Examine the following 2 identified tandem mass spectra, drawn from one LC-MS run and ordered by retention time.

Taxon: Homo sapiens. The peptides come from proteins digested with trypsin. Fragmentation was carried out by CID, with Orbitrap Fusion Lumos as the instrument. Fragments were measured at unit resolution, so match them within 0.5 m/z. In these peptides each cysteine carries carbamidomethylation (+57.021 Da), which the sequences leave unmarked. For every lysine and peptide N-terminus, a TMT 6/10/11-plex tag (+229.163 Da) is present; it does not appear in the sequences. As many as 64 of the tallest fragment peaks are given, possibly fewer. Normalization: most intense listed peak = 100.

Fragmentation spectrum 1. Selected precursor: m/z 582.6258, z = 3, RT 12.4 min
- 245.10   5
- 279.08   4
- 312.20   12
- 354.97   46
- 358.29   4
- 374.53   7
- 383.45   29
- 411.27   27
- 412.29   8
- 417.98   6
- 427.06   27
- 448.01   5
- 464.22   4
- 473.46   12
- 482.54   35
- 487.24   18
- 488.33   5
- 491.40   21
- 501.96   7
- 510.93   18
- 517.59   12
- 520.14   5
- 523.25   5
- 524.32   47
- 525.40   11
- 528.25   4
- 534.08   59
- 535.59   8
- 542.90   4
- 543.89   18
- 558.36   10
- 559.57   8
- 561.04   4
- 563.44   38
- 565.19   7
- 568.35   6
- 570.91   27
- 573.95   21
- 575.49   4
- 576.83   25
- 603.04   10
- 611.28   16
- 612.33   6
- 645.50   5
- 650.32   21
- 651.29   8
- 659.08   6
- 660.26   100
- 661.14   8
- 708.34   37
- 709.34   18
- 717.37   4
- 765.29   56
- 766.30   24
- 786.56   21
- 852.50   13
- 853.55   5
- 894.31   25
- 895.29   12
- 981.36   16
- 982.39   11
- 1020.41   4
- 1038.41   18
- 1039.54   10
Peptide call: QEYDESGPSIVHR - very strong, 99%
PTMs: only the fixed ones; Share of listed intensity explained: 53%; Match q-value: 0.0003; Neutral mass: 1744.856 Da; Residues whose order the peaks leave open: D4-E5
Annotation:
765.29 b4 or y7
524.32 y4
354.97 y6++
708.34 y6
383.45 y7++
427.06 y8++
411.27 y3
894.31 b5
576.83 prec-H2O+++
786.56 b12++
650.32 b3
491.40 y9++ or b6++
709.34 y6 M+1
1038.41 b7
487.24 b2
611.28 y5
981.36 b6 or y9
852.50 y8
312.20 y2
895.29 b5 M+1
525.40 y4 M+1
1039.54 b7 M+1
412.29 y3 M+1
651.29 b3 M+1
568.35 b8++
612.33 y5 M+1
488.33 b2 M+1
853.55 y8 M+1
1020.41 b7-H2O
358.29 b1

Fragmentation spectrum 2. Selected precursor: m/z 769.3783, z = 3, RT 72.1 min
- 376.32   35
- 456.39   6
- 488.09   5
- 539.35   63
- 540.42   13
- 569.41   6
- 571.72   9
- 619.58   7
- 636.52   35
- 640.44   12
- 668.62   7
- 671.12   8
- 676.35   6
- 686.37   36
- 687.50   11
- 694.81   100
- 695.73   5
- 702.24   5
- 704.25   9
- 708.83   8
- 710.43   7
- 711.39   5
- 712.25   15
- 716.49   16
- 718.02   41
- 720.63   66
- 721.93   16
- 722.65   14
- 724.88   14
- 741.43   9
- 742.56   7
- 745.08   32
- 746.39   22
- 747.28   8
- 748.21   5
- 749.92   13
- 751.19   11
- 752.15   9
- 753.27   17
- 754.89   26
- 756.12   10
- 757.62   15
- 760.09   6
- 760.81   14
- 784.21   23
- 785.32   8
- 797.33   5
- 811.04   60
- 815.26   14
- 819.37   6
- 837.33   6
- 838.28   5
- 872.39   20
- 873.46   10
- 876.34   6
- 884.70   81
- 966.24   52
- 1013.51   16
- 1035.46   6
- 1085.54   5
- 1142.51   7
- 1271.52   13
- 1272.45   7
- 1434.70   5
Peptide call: NPDDITQEEYGEFYK - very strong, 99%
PTMs: only the fixed ones; Share of listed intensity explained: 53%; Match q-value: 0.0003; Protein: Heat shock protein HSP 90-beta (HSP90AB1, P08238); Neutral mass: 2305.113 Da; Residues whose order the peaks leave open: N1-D4, T6-Q7
Annotation:
884.70 b13++
539.35 y2
811.04 b12++
966.24 b14++
718.02 b10++
686.37 y3
636.52 b9++
376.32 y1
784.21 b5
746.39 b11++
872.39 y5
1013.51 b7
815.26 y4
1271.52 b9
540.42 y2 M+1
687.50 y3 M+1
873.46 y5 M+1
571.72 b8++
785.32 b5 M+1
708.83 b10-H2O++
671.12 b4
1272.45 b9 M+1
1142.51 b8
1035.46 y6
1434.70 b10
797.33 y4-H2O